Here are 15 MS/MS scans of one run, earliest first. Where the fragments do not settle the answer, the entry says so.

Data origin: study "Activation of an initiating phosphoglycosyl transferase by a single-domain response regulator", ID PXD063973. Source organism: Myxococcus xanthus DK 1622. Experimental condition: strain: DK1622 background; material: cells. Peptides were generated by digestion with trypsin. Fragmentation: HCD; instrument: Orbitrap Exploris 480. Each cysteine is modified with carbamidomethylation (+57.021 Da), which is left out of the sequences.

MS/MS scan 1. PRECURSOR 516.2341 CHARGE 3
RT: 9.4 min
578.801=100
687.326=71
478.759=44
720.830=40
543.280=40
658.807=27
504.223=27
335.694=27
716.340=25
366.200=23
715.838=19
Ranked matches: {"DGGCAEYRVEHPR with an M+1 precursor": "confident"}
Chemical formula: C63H96N22O22S; Theoretical neutral mass: 1544.6790 Da; Precursor neutral mass: 1545.680 Da (M+1 peak); Residues the ladder does not order: G3-C4, Y7-R13
Assigned peaks: 478.759 -> y7^2 | 543.280 -> y8^2 | 578.801 -> y9^2 | 687.326 -> y11^2 | 715.838 -> y12^2 | 716.340 -> y12^2 isotope

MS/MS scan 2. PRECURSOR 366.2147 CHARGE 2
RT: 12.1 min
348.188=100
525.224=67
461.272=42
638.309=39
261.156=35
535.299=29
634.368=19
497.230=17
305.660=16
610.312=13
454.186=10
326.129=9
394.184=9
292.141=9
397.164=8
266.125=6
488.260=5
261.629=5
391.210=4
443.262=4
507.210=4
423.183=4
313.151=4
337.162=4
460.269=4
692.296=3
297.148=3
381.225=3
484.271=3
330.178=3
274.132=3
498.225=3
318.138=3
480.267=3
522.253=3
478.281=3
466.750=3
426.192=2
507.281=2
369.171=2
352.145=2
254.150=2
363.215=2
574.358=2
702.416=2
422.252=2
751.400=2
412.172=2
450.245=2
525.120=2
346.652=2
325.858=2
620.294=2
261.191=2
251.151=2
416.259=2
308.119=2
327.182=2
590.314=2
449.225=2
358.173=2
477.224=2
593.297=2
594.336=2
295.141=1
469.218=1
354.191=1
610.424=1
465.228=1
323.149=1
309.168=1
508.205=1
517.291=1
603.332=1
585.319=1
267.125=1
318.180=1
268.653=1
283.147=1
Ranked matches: {"PVGPHPK": "fairly confident"}
Chemical formula: C34H54N10O8; Theoretical neutral mass: 730.4126 Da; Precursor neutral mass: 730.415 Da; Cleavage: one end was not made by the enzyme; Residues the ladder does not order: none
Assigned peaks: 254.150 -> b3 | 363.215 -> y3-18 | 381.225 -> y3 | 460.269 -> y4-18 | 478.281 -> y4 | 488.260 -> b5 | 535.299 -> y5 | 585.319 -> b6 | 634.368 -> y6

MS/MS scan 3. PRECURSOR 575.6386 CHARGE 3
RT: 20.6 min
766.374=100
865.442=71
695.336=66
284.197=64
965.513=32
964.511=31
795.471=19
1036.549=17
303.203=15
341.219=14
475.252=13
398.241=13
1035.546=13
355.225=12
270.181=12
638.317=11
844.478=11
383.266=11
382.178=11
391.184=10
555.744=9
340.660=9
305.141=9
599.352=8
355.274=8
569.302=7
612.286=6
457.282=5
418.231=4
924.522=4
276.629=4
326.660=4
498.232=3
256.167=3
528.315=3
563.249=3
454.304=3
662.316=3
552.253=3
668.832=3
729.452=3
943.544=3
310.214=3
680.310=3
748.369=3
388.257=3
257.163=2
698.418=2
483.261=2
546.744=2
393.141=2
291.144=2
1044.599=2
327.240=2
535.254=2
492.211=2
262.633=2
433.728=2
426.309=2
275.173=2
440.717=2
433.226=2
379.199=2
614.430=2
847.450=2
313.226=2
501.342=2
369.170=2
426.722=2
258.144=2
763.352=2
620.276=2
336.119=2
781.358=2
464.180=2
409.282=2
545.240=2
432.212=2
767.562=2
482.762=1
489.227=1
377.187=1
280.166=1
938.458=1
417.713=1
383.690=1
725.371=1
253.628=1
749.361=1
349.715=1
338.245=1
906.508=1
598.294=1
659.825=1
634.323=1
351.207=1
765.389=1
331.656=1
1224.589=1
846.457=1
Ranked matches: {"EREHGATVDDLLLQK with an M+1 precursor": "confident"}
Chemical formula: C73H122N22O26; Theoretical neutral mass: 1722.8901 Da; Precursor neutral mass: 1723.894 Da (M+1 peak); Residues the ladder does not order: E1-H4, Q14-K15
Assigned peaks: 257.163 -> y2-18 | 258.144 -> y2-17 | 275.173 -> y2 | 276.629 -> b4^2 | 305.141 -> b5^2 | 331.656 -> b6-18^2 | 340.660 -> b6^2 | 382.178 -> b7-18^2 | 388.257 -> y3 | 391.184 -> b7^2 | 440.717 -> b8^2 | 489.227 -> b9-18^2 | 498.232 -> b9^2 | 501.342 -> y4 | 546.744 -> b10-18^2 | 552.253 -> b4 | 555.744 -> b10^2 | 569.302 -> parent-18^3 | 612.286 -> b11^2 | 614.430 -> y5 | 659.825 -> b12-18^2 | 668.832 -> b12^2 | 680.310 -> b6 | 725.371 -> b13^2 | 729.452 -> y6 | 763.352 -> b7-18 | 781.358 -> b7 | 844.478 -> y7 | 943.544 -> y8 | 1044.599 -> y9

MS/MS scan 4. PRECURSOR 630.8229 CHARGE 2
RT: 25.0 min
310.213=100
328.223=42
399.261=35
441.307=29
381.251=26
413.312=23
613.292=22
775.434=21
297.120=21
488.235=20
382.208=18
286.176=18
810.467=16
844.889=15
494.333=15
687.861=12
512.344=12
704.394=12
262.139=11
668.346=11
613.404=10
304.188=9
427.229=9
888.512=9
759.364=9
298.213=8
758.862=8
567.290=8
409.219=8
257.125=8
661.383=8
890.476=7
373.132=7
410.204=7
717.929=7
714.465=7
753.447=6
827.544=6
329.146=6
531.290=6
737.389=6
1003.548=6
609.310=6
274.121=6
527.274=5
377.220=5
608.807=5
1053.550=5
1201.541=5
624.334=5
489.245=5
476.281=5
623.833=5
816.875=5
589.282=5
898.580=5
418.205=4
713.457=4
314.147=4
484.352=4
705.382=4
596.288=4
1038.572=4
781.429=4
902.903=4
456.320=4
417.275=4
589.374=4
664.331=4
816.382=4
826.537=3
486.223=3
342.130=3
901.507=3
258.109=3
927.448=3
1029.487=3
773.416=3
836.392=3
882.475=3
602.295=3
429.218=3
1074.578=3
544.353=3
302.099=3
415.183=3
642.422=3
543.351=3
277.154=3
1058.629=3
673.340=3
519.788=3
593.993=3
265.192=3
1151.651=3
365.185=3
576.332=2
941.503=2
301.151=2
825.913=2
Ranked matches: {"ADADLAN(deam)IVTTR": "fairly confident"}
Chemical formula: C52H89N15O21; Theoretical neutral mass: 1259.6357 Da; Precursor neutral mass: 1259.631 Da; Residues the ladder does not order: A1-D2, T10-R12
Assigned peaks: 258.109 -> b3 | 373.132 -> b4 | 377.220 -> y3 | 476.281 -> y4 | 486.223 -> b5 | 589.374 -> y5 | 704.394 -> y6 | 775.434 -> y7 | 888.512 -> y8 | 1003.548 -> y9 | 1074.578 -> y10

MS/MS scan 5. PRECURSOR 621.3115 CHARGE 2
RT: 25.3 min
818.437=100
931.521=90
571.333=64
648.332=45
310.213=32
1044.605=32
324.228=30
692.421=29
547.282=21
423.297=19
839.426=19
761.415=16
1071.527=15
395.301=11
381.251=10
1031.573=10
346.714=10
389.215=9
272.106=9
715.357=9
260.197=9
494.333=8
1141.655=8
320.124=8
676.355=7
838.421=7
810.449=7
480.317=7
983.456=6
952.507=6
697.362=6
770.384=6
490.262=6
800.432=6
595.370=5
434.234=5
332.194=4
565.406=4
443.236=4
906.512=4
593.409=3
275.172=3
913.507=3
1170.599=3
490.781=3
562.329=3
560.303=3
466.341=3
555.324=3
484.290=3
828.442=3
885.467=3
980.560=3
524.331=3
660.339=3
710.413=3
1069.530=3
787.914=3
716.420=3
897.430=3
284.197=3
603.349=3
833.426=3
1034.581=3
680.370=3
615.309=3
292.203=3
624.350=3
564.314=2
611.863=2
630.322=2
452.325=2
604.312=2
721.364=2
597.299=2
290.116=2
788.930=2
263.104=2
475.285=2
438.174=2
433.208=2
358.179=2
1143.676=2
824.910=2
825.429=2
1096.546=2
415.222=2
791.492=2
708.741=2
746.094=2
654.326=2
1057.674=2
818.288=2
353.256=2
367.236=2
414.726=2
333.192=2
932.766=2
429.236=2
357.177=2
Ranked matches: {"GTMLYEITTGR": "tentative"}
Precursor neutral mass: 1240.608 Da
Assigned peaks: 272.106 -> b3-18 | 290.116 -> b3 | 333.192 -> y3 | 434.234 -> y4 | 676.355 -> y6 | 839.426 -> y7 | 952.507 -> y8

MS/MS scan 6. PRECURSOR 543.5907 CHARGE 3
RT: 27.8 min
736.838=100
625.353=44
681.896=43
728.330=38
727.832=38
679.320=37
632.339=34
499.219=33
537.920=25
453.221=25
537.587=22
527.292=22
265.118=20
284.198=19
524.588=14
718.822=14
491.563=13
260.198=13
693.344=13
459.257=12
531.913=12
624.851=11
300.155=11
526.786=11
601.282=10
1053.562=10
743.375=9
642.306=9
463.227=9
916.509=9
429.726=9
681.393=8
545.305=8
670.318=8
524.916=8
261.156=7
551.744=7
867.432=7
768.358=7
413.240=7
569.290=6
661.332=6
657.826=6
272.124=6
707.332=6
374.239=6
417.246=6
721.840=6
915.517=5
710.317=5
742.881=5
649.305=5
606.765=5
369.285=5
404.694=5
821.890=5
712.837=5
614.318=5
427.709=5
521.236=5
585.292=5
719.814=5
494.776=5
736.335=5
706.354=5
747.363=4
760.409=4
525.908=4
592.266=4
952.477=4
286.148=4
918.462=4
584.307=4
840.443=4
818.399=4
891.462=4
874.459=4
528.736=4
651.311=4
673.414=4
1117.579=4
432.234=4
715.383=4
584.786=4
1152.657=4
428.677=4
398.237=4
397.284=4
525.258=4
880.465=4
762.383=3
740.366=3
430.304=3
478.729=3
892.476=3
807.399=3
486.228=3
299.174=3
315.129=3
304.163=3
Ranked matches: {"GVDGVVFVADSQIER + a calcium ion in place of two protons (+37.947 Da) (site open)": "fairly confident"}
Precursor neutral mass: 1627.750 Da
Assigned peaks: 272.124 -> b3 | 286.148 -> y2-18 | 304.163 -> y2 | 417.246 -> y3 | 428.677 -> y7^2 | 453.221 -> y12^3 | 491.563 -> y13^3 | 524.588 -> y14^3 | 527.292 -> b6 | 537.587 -> parent-18^3 | 537.920 -> parent-17^3 | 545.305 -> y4 | 551.744 -> y9^2 | 592.266 -> y10-18^2 | 601.282 -> y10^2 | 614.318 -> y5-18 | 632.339 -> y5 | 642.306 -> y11-17^2 | 670.318 -> y12-18^2 | 679.320 -> y12^2 | 727.832 -> y13-18^2 | 728.330 -> y13-17^2 | 736.838 -> y13^2

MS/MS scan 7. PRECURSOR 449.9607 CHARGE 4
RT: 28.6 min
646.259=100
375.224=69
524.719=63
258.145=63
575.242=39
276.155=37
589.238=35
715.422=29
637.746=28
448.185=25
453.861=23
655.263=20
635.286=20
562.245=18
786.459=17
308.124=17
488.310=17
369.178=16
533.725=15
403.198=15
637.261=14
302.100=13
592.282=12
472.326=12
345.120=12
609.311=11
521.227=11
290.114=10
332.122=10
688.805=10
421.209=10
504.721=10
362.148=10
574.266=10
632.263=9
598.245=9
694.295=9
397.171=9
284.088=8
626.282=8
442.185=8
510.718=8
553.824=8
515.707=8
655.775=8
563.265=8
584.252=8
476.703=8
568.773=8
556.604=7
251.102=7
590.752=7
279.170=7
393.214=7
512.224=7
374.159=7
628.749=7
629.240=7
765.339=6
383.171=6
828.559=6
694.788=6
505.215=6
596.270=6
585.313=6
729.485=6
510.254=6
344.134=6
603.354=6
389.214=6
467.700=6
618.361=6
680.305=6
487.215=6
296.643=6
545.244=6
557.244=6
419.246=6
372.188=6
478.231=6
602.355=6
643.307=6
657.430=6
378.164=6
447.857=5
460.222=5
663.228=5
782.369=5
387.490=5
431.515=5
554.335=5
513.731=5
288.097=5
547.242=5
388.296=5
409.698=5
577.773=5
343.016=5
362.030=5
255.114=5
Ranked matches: {"EGDLIDLASNENIVEK, carrying a calcium ion in place of two protons (+37.947 Da) at an undetermined site": "fairly confident"}
Precursor neutral mass: 1795.814 Da
Assigned peaks: 258.145 -> y2-18 | 276.155 -> y2 | 284.088 -> b3-18 | 302.100 -> b3 | 375.224 -> y3 | 397.171 -> b4-18 | 476.703 -> y8-18^2 | 488.310 -> y4 | 510.254 -> b5-18 | 512.224 -> y9-18^2 | 521.227 -> y9^2 | 568.773 -> y10-18^2 | 577.773 -> y10^2 | 602.355 -> y5 | 626.282 -> y11-18^2 | 635.286 -> y11^2

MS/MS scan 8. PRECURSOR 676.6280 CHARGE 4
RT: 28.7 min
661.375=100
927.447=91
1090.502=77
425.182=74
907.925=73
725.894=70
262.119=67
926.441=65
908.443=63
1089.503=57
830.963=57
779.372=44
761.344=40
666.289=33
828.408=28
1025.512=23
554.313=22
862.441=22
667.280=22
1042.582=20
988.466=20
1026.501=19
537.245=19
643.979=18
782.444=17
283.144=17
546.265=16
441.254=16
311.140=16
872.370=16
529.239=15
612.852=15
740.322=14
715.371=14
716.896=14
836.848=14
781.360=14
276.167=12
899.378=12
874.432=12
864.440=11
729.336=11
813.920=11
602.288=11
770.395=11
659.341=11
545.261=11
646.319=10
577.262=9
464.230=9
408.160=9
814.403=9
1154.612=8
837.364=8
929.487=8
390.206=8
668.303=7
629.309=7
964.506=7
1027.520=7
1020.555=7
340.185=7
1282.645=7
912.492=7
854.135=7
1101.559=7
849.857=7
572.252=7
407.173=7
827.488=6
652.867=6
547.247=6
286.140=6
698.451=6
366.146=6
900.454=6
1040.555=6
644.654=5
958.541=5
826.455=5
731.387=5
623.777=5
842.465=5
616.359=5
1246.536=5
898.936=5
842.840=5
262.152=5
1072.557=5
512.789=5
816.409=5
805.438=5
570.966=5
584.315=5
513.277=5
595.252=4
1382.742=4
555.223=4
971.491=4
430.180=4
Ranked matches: {"LIKTELETNPIEPPVVMGAPLRER with an M+1 precursor": "fairly confident"}
Chemical formula: C120H204N32O36S; Theoretical neutral mass: 2701.4837 Da; Precursor neutral mass: 2702.483 Da (M+1 peak); Residues the ladder does not order: L1-L6, T8-N9, P14-V16, M17-R24
Assigned peaks: 340.185 -> int(PIE) | 441.254 -> y12^3 | 512.789 -> b9-18^2 | 513.277 -> b9-17^2 | 554.313 -> y15^3 | 612.852 -> y11^2 | 652.867 -> y12-17^2 | 661.375 -> y12^2 | 698.451 -> b6 | 716.896 -> y13-18^2 | 725.894 -> y13^2 | 731.387 -> b13-17^2 | 782.444 -> y14^2 | 827.488 -> b7 | 830.963 -> y15^2 | 929.487 -> y8 | 1042.582 -> b9

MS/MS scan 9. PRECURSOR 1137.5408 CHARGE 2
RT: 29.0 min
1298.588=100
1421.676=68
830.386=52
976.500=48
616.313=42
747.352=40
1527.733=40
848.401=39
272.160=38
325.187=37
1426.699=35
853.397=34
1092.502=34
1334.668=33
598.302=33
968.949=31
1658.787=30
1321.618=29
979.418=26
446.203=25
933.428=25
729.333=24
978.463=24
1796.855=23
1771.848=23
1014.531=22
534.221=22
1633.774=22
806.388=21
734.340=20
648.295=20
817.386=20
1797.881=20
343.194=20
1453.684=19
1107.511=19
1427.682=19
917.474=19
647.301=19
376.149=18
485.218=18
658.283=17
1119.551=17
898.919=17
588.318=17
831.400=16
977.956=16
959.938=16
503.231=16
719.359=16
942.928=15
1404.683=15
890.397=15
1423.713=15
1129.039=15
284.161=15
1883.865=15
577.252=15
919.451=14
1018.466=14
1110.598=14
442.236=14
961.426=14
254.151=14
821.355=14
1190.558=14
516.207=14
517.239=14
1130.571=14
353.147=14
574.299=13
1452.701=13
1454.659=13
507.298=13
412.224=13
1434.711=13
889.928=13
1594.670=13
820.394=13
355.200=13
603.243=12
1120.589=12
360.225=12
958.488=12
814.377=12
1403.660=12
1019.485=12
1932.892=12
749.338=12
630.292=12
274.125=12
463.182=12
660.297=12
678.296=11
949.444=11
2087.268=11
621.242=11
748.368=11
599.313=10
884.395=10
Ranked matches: {"VATACLMTKPGGFSPDYSALST": "confident"}
Chemical formula: C99H156N24O33S2; Theoretical neutral mass: 2273.0708 Da; Precursor neutral mass: 2273.067 Da; Cleavage: one end was not made by the enzyme; Residues the ladder does not order: V1-T3, P10-G11, G12-F13, P15-D16, L20-T22
Assigned peaks: 254.151 -> b3-18 | 272.160 -> b3 | 325.187 -> b4-18 | 343.194 -> b4 | 376.149 -> int(PDY) | 446.203 -> int(PGGFS) | 463.182 -> int(SPDY) | 485.218 -> b5-18 | 503.231 -> b5 | 534.221 -> int(PDYSA) | 588.318 -> a6 | 598.302 -> b6-18 | 616.313 -> b6 | 647.301 -> int(PDYSAL) | 719.359 -> a7 | 729.333 -> b7-18 | 747.352 -> b7 | 817.386 -> b16^2 | 830.386 -> b8-18 | 848.401 -> b8 | 853.397 -> y8 | 889.928 -> b17-18^2 | 890.397 -> b17-17^2 | 898.919 -> b17^2 | 933.428 -> b18-18^2 | 958.488 -> b9-18 | 968.949 -> b19-18^2 | 976.500 -> b9 | 977.956 -> b19^2 | 978.463 -> b19^2 isotope | 1129.039 -> parent-17^2 | 1130.571 -> b11 | 1298.588 -> y13 | 1334.668 -> b13 | 1403.660 -> b14-18 | 1404.683 -> b14-17 | 1421.676 -> b14 | 1426.699 -> y14 | 1527.733 -> y15 | 1633.774 -> b16 | 1658.787 -> y16 | 1771.848 -> y17 | 1796.855 -> b17 | 1883.865 -> b18

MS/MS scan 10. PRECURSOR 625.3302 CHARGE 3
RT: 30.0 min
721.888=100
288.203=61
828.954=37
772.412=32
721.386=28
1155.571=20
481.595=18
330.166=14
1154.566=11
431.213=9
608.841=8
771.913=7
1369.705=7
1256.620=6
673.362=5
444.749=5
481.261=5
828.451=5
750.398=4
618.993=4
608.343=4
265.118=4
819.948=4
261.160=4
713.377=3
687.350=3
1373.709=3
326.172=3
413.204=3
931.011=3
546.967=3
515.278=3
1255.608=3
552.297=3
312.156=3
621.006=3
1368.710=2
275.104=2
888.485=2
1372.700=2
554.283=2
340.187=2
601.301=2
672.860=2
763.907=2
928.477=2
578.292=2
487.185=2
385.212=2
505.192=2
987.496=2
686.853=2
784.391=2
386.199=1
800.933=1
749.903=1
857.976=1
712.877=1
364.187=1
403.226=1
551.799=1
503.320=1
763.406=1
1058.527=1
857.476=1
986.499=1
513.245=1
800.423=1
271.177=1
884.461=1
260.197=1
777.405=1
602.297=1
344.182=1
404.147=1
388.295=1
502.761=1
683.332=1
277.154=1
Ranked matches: {"SELTPELVDESLRDIR with an M+2 precursor": "confident"}
Chemical formula: C79H134N22O30; Theoretical neutral mass: 1870.9636 Da; Precursor neutral mass: 1872.969 Da (M+2 peak); Residues the ladder does not order: S1-E2, V8-D9, E10-R13, I15-R16
Assigned peaks: 271.177 -> y2-17 | 288.203 -> y2 | 312.156 -> b3-18 | 326.172 -> int(ELT-18) | 330.166 -> b3 | 340.187 -> int(PEL) | 344.182 -> int(ELT) | 386.199 -> y3-17 | 403.226 -> y3 | 413.204 -> b4-18 | 431.213 -> b4 | 444.749 -> y7^2 | 551.799 -> y9^2 | 552.297 -> y9^2 isotope | 554.283 -> int(PELVD) | 608.343 -> y10^2 | 608.841 -> y10^2 isotope | 618.993 -> parent-17^3 | 672.860 -> y11^2 | 673.362 -> y11^2 isotope | 712.877 -> y12-17^2 | 713.377 -> y12-17^2 isotope | 721.386 -> y12^2 | 721.888 -> y12^2 isotope | 763.406 -> y13-17^2 | 763.907 -> y13-17^2 isotope | 771.913 -> y13^2 | 772.412 -> y13^2 isotope | 819.948 -> y14-17^2 | 828.451 -> y14^2 | 828.954 -> y14^2 isotope | 884.461 -> y15-17^2 | 888.485 -> y7 | 986.499 -> y8-17 | 987.496 -> y8-17 isotope

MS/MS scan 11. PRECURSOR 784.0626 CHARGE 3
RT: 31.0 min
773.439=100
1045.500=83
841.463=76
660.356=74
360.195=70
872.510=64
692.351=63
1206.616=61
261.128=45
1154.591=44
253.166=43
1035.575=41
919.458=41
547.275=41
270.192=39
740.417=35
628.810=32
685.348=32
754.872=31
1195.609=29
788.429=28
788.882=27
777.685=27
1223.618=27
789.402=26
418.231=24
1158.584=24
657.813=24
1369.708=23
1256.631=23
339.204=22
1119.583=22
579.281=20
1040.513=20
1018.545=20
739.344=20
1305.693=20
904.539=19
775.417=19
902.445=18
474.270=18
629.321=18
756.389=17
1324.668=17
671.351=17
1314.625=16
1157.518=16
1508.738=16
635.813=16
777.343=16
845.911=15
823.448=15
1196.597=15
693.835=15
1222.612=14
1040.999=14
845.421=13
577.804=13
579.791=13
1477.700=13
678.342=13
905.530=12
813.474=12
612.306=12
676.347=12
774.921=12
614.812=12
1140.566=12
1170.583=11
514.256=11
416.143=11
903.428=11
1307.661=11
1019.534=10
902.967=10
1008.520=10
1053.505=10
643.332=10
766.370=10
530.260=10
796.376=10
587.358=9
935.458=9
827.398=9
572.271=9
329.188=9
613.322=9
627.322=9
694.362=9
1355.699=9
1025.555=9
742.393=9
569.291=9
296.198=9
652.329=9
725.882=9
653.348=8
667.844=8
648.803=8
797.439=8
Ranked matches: {"LRPPFETPSECYVLLEAEAK with an M+1 precursor": "confident"}
Chemical formula: C106H165N25O33S; Theoretical neutral mass: 2348.1722 Da; Precursor neutral mass: 2349.166 Da (M+1 peak); Residues the ladder does not order: L1-R2, P3-E6, P8-S9, A17-K20
Assigned peaks: 253.166 -> b2-17 | 270.192 -> b2 | 329.188 -> y3-18 | 418.231 -> y4 | 547.275 -> y5 | 569.291 -> b10-17^2 | 572.271 -> int(PPFET) | 577.804 -> b10^2 | 643.332 -> y6-17 | 648.803 -> b11-18^2 | 657.813 -> b11^2 | 660.356 -> y6 | 739.344 -> b12^2 | 740.417 -> b6 | 754.872 -> y13^2 | 773.439 -> y7 | 788.882 -> b13^2 | 796.376 -> y14-18^2 | 823.448 -> b7-18 | 841.463 -> b7 | 845.421 -> b14^2 | 872.510 -> y8 | 1008.520 -> b9-17 | 1018.545 -> y9-17 | 1025.555 -> b9 | 1035.575 -> y9 | 1040.513 -> y18^2 | 1154.591 -> b10 | 1195.609 -> y10 | 1314.625 -> b11 | 1324.668 -> y11 | 1477.700 -> b12 | 1508.738 -> y13

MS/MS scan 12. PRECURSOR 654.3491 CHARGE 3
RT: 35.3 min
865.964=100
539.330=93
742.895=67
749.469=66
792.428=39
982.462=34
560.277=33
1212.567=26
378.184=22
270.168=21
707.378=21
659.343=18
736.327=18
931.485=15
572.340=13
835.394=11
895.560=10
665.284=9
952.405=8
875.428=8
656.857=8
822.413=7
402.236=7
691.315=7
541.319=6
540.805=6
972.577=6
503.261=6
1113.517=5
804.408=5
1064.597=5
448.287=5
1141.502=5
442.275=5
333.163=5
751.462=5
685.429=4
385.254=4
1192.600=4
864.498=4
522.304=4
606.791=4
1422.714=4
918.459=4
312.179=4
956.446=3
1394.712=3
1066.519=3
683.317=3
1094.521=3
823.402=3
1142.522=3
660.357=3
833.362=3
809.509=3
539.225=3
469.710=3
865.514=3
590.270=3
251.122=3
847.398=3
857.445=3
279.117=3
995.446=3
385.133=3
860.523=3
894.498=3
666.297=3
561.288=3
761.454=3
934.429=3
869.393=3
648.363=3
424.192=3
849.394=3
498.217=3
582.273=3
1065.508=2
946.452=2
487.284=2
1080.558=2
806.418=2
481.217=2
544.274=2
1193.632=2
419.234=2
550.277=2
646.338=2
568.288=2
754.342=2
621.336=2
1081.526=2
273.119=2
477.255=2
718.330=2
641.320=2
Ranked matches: {"VMFVATANQLDPIPGPLR with a sodium ion in place of a proton (+21.982 Da) (unlocalised)": "fairly confident"}
Precursor neutral mass: 1960.025 Da
Assigned peaks: 251.122 -> int(MF-28) | 270.168 -> y5^2 | 279.117 -> int(MF) | 378.184 -> b3 | 385.254 -> y3 | 442.275 -> y4 | 477.255 -> b4 | 522.304 -> y5-17 | 539.330 -> y5 | 621.336 -> y11^2 | 656.857 -> y12^2 | 707.378 -> y13^2 | 742.895 -> y14^2 | 749.469 -> y7 | 792.428 -> y15^2 | 857.445 -> y16-17^2 | 865.964 -> y16^2 | 931.485 -> y17^2 | 1212.567 -> b11 | 1394.712 -> a13 | 1422.714 -> b13

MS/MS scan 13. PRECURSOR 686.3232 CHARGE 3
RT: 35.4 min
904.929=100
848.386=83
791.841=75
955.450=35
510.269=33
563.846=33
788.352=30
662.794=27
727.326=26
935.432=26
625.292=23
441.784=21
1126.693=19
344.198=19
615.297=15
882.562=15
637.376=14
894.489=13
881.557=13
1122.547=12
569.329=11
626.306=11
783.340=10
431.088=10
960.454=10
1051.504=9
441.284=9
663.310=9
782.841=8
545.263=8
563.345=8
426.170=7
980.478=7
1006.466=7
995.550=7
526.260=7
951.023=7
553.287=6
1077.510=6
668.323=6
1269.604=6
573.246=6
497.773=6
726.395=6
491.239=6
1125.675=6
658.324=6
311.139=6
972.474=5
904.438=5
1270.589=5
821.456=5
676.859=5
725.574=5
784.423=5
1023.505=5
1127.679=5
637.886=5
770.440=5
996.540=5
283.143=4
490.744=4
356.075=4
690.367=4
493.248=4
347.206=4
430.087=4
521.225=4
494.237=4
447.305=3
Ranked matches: {"FTLLEEPQAAFYDYTAR with a sodium ion in place of a proton (+21.982 Da) (unlocalised)": "fairly confident"}
Precursor neutral mass: 2055.948 Da
Assigned peaks: 283.143 -> int(FY-28) | 311.139 -> int(FY) | 344.198 -> b3-18 | 347.206 -> y3 | 426.170 -> int(FYD) | 493.248 -> y4-17 | 510.269 -> y4 | 625.292 -> y5 | 727.326 -> y12^2 | 782.841 -> y13-18^2 | 783.340 -> y13-17^2 | 788.352 -> y6 | 791.841 -> y13^2 | 848.386 -> y14^2 | 904.929 -> y15^2 | 935.432 -> y7 | 955.450 -> y16^2 | 980.478 -> b8 | 1006.466 -> y8 | 1051.504 -> b9 | 1077.510 -> y9 | 1122.547 -> b10 | 1269.604 -> b11

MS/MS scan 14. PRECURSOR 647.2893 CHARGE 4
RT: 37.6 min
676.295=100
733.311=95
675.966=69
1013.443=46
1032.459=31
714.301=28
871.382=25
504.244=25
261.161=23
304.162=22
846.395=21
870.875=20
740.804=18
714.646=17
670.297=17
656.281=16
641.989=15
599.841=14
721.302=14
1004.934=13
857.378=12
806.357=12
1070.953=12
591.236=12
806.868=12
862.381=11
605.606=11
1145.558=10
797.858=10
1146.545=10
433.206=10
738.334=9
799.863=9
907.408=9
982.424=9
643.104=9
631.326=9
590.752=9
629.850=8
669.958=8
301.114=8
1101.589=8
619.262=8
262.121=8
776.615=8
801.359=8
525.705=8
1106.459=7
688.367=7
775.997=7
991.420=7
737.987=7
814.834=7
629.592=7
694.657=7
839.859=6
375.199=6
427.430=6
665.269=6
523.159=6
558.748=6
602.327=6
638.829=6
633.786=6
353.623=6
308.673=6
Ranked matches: {"LFNADPDTDAVIMIGEIGGDAEER, carrying a calcium ion in place of two protons (+37.947 Da) at an undetermined site": "fairly confident"}
Precursor neutral mass: 2585.128 Da
Assigned peaks: 261.161 -> b2 | 262.121 -> int(FN) | 301.114 -> int(NAD) | 304.162 -> y2 | 375.199 -> b3 | 433.206 -> y3 | 504.244 -> y4 | 619.262 -> y5 | 676.295 -> y6 | 733.311 -> y7 | 846.395 -> y8 | 857.378 -> b8-17 | 907.408 -> y17^2 | 1004.934 -> y19-17^2 | 1013.443 -> y19^2 | 1032.459 -> y10 | 1070.953 -> y20^2 | 1106.459 -> y21^2 | 1145.558 -> y11

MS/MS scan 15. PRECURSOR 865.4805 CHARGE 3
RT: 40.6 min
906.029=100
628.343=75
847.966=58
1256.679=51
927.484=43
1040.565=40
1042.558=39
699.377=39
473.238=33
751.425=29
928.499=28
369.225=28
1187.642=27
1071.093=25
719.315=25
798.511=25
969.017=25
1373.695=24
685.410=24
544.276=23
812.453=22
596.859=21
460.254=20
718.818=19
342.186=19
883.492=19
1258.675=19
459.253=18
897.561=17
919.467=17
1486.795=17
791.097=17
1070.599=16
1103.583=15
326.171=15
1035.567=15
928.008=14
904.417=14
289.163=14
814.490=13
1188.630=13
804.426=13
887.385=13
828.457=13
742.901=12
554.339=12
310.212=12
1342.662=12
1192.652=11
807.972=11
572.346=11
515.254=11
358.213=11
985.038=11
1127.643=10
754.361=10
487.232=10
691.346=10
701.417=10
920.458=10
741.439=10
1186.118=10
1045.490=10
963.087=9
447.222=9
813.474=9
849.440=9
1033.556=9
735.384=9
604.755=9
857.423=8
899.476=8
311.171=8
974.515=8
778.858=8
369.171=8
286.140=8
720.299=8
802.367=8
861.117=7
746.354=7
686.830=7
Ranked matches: {"LPMIATLN(deam)DLKEEDLVIILSQPK": "tentative"}
Precursor neutral mass: 2593.420 Da
Assigned peaks: 342.186 -> b3 | 459.253 -> y4 | 554.339 -> y5-18 | 572.346 -> y5 | 735.384 -> b13^2 | 798.511 -> y7 | 849.440 -> b15^2 | 928.008 -> y16^2 | 1070.599 -> y19^2 | 1071.093 -> y19^2 isotope | 1192.652 -> y21^2